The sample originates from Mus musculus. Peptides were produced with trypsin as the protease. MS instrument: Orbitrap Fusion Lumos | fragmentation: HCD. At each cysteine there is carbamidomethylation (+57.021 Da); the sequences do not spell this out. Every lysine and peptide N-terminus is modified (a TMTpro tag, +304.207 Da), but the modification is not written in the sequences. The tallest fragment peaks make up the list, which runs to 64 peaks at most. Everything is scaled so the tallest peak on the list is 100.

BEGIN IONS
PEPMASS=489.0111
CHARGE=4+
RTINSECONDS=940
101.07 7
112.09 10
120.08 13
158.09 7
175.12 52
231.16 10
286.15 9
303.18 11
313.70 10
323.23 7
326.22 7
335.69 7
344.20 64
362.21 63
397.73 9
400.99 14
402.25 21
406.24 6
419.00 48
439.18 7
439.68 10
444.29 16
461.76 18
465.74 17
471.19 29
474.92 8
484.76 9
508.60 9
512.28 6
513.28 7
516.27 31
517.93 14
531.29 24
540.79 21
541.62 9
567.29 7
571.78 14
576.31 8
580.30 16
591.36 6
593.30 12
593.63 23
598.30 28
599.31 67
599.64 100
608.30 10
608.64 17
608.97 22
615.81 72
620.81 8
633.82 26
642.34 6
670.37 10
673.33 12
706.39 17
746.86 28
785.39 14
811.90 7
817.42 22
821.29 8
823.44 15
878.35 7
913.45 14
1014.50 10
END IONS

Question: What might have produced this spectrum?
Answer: RFDAQTGADREVQR
Est. probability: 0.99

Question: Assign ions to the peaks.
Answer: 101.07 is immonium Q; 112.09 is immonium R-NH3; 120.08 is immonium F; 158.09 is y1-NH3; 175.12 is y1; 231.16 is b1²⁺; 286.15 is y2-NH3; 303.18 is y2; 335.69 is y5-NH3²⁺; 344.20 is y5²⁺; 362.21 is b3²⁺; 397.73 is b4²⁺; 402.25 is y3; 461.76 is b5²⁺; 465.74 is y8²⁺; 474.92 is b10³⁺; 484.76 is p-NH3⁴⁺; 512.28 is b6²⁺; 513.28 is y4-H2O; 516.27 is y9²⁺; 517.93 is b11³⁺; 531.29 is y4; 540.79 is b7²⁺; 571.78 is y10-NH3²⁺; 576.31 is b8²⁺; 580.30 is y10²⁺; 591.36 is b2-NH3; 615.81 is y11²⁺; 633.82 is b9²⁺; 670.37 is y5-NH3; 673.33 is y12²⁺; 706.39 is b3-NH3; 746.86 is y13²⁺; 785.39 is y6-NH3; 817.42 is b12-NH3²⁺; 913.45 is y8-NH3; 1014.50 is y9-NH3